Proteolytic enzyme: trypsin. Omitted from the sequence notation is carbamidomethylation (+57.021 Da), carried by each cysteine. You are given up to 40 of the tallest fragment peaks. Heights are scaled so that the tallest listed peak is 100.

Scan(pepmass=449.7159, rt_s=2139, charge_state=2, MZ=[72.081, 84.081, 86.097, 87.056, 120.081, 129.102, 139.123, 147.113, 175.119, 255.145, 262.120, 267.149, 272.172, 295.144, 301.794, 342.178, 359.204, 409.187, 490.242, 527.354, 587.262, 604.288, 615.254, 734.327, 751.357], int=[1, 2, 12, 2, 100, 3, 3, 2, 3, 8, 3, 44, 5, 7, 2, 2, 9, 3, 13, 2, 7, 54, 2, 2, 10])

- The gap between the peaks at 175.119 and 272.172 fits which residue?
  The gap amounts to 97.053; the matching residue is proline (P) at residue mass 97.053.

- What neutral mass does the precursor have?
  Mass (neutral) 897.417 Da, computed as (m/z − 1.00728) × 2.

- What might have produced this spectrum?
  FFNMSPR [secure, 99%]

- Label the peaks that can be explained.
  175.119 = y1 | 272.172 = y2 | 359.204 = y3 | 490.242 = y4 | 604.288 = y5 | 751.357 = y6 | 295.144 = b2 | 409.187 = b3 | 255.145 = y2-NH3 | 342.178 = y3-NH3 | 587.262 = y5-NH3 | 734.327 = y6-NH3 | 267.149 = a2 | 262.120 = internal-FN | 87.056 = imm N | 120.081 = imm F